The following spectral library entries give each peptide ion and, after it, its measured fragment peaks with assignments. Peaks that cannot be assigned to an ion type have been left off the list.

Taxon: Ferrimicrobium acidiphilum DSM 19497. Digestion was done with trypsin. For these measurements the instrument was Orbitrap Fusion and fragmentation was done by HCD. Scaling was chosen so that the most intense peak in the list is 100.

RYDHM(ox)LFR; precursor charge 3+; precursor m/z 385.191
BEGIN PEAKS
110.071 <81> = imm(H)
286.632 <37> = b4++
322.189 <35> = y2
363.859 <100> = precursor-CH4SO+++
435.199 <85> = b3
435.266 <57> = y3
518.308 <67> = y4-CH4SO
572.268 <40> = b4
END PEAKS
Probability: 99%

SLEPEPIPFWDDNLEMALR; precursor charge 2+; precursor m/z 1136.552
BEGIN PEAKS
173.128 <9> = a2
201.123 <8> = b2
227.103 <12> = int. EP
324.155 <8> = int. PEP
437.240 <14> = int. PEPI
490.276 <6> = y4
753.858 <18> = y12++
754.361 <24> = y12++ isotope
846.442 <9> = y7
858.914 <7> = y14++
961.485 <9> = y8
971.977 <11> = y16++
1076.496 <6> = y9
1262.594 <14> = y10
1409.625 <5> = y11
1506.707 <100> = y12
1716.844 <22> = y14
END PEAKS
Probability: 99%